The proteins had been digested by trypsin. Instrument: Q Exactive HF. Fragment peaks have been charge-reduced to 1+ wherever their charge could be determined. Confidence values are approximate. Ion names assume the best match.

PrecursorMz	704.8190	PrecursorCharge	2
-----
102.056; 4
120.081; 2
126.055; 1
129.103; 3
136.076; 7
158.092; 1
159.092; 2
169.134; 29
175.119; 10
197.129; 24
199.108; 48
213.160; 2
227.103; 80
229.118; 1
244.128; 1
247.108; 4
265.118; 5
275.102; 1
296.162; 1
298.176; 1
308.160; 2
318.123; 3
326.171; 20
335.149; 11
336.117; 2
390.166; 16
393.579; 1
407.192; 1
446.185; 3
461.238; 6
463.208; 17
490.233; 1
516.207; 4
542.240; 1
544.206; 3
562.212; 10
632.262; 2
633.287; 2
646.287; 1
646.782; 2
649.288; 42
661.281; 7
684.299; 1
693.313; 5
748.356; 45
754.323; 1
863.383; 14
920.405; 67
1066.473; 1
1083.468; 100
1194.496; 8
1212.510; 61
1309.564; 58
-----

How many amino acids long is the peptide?
Peptide length = 11 residues.

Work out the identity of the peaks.
y1 +R 175.119; y2 +C(cam) 335.149; y3 +Q 463.208; y4 +W 649.288; y5 +V 748.356; y6 +D 863.383; y7 +G 920.405; y8 +Y 1083.468; y8²⁺ 542.240; y9 +E 1212.510; y10 +P 1309.564; b2 +VP 197.129; b3 +E 326.171; b6 +YGD 661.281; y1-NH3 158.092; y2-NH3 318.123; y3-NH3 446.185; y4-NH3 632.262; y9-H2O 1194.496; b3-H2O 308.160; a2 169.134; a3 298.176; a6 633.287; PE-CO internal 199.108; PE internal 227.103; YGD internal 336.117; PEY internal 390.166; PEYGD internal 562.212; imm E 102.056; imm Y 136.076; imm W 159.092

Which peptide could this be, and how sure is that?
VPEYGDVWQC(cam)R (prob. 99%)

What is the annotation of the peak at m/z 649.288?
The identity of the m/z 649.288 peak is y4: the last 4 residues (WQCR), charge 1+.